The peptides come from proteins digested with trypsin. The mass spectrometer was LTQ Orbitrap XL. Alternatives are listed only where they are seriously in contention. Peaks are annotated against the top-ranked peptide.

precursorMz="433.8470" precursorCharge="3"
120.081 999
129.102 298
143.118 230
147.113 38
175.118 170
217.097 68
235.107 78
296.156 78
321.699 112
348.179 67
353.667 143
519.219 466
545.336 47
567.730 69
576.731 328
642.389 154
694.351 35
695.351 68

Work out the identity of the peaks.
[(175.118, "y1 +R"), (296.156, "y4++ +MER"), (353.667, "y5++ +D"), (519.219, "y8++ +SED"), (576.731, "y9++ +D"), (567.730, "y9-H2O++"), (235.107, "a2"), (120.081, "imm. F")]

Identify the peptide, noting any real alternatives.
1. FDSEDDMERR	confident, 99%

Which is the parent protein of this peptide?
Chromosome partitioning protein ParA (PP_0693, Q88Q05), residues 662 to 671.

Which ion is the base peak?
At m/z 120.081: imm. F, corresponding to the immonium ion of phenylalanine.